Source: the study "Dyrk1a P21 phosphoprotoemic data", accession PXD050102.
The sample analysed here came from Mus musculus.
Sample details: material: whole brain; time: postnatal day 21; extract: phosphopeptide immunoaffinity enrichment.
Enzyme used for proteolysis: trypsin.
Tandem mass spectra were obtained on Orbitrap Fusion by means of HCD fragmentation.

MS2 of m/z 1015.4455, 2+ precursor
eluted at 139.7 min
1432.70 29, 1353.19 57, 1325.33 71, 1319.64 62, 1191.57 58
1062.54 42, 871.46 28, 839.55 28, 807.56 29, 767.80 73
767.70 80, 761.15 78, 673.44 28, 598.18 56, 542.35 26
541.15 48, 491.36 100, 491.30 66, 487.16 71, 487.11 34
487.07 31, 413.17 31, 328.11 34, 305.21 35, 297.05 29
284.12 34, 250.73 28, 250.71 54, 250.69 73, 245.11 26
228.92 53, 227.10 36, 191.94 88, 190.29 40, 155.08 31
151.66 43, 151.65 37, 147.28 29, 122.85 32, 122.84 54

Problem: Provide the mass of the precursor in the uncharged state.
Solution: Taking the proton mass 1.00728 off the m/z and then multiplying by 2 gives 2028.876 Da.

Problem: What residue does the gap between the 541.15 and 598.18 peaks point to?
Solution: The residue matching the gap of 57.03 is glycine (G), residue mass 57.02.

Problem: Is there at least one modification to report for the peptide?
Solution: Yes, report a TMTpro tag on the N-terminus and phosphorylation on S13.

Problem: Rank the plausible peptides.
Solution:
1. [+304.2071]-WWQQEEQLGPEES[+79.9663] [99%]

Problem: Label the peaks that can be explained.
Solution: int(GPE) at 284.12, y2-H2O at 297.05, whole tag at 305.21, int(GPEE) at 413.17, b1 at 491.30, y4 at 541.15, y5 at 598.18, b5 at 1062.54, b6 at 1191.57, b7 at 1319.64

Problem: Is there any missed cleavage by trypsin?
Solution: No site was missed.

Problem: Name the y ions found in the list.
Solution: y4 and y5.

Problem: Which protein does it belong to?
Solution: Secretogranin-1 (Chgb, P16014), residues 481 to 493.